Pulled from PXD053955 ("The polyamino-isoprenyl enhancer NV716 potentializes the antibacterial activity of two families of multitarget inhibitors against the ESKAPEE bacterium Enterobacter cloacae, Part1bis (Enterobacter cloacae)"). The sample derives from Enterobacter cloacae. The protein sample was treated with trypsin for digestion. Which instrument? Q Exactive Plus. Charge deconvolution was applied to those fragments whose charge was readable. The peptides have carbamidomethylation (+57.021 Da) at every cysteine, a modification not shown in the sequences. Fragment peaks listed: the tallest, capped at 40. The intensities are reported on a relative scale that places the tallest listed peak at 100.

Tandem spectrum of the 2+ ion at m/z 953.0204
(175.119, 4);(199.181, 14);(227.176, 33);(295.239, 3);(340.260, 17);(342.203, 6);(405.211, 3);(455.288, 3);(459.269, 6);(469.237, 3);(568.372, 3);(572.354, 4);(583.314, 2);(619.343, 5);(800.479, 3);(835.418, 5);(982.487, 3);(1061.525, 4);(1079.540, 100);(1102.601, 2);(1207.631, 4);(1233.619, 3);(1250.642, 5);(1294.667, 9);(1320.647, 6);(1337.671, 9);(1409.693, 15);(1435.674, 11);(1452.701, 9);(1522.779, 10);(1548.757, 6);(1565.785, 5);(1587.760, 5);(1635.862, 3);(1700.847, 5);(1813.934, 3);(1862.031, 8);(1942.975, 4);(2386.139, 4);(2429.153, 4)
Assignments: 175.119 -> y1, 405.211 -> y3, 619.343 -> y5, 835.418 -> y7, 982.487 -> y8, 1079.540 -> y9, 1250.642 -> y10, 1337.671 -> y11, 1452.701 -> y12, 1565.785 -> y13, 227.176 -> b2, 340.260 -> b3, 568.372 -> b5, 1061.525 -> y9-H2O, 1233.619 -> y10-NH3, 1320.647 -> y11-NH3, 1435.674 -> y12-NH3, 1548.757 -> y13-NH3, 199.181 -> a2, 342.203 -> internal IID, 455.288 -> internal LIID
Top candidate: ILIIDSK(carb)PFSETLTER (probable, 90%)
Modified residues: carbamylation on K7
Elemental formula: C85H141N21O28
Calculated monoisotopic mass: 1904.0255 Da
Precursor error: +0.4 ppm
Intensity explained: 72%
Cleavages seen: 11 of 15
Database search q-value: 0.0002
Source protein: DEAD/DEAH box helicase family protein (HWQ14_10605, A0A7H8UE78)
Residues: 416-431
Observed mass: 1904.026 Da
Order not fixed by the main ion series: S10-E11, T12-L13, T14-E15